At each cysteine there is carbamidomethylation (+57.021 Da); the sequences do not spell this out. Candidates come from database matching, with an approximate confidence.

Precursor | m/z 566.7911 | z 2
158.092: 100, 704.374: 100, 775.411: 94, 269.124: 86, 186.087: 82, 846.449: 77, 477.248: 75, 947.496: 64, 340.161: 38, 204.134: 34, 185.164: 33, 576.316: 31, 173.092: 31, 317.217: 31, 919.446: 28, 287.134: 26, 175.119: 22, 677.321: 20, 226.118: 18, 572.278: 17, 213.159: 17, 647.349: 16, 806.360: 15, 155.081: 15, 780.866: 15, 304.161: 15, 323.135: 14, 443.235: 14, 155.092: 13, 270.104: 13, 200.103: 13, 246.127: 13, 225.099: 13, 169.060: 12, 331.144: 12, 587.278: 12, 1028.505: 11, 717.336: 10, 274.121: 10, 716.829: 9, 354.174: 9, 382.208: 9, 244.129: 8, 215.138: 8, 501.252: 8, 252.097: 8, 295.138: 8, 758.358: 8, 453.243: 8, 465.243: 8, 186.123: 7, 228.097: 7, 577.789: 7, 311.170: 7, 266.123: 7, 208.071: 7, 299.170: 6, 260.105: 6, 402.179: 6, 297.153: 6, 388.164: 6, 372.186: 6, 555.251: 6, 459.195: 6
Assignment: NATAAGAVCLGK
P(correct): 0.99
Modified residues: only the fixed ones; Molecular formula: C46H81N15O16S; Share of listed intensity explained: 71%; Cleavages seen: 9 of 11; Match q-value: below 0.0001; Protein: Amidase family protein (SPO3418, Q5LMZ4); Measured neutral mass: 1131.568 Da
Fragment assignments: y2 = 204.134, y3 = 317.217, y4 = 477.248, y5 = 576.316, y6 = 647.349, y7 = 704.374, y8 = 775.411, y9 = 846.449, y10 = 947.496, b2 = 186.087, b3 = 287.134, y2-H2O = 186.123, y10-H2O²⁺ = 465.243, y11-NH3²⁺ = 501.252, b2-NH3 = 169.060, b3-H2O = 269.124, b4-H2O = 340.161, a2 = 158.092, internal AT-H2O = 155.081, internal AT = 173.092, internal AAG = 200.103, internal ATA-H2O = 226.118, internal ATA = 244.129, internal CL-CO = 246.127, internal VC = 260.105, internal CL = 274.121, internal AGAV = 299.170, internal AVC = 331.144, internal GAVC = 388.164

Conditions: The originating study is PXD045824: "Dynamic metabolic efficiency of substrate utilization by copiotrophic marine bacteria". Species listed for the study: Alteromonas macleodii and Ruegeria pomeroyi DSS-3. The protease used was trypsin. MS used: Orbitrap Fusion.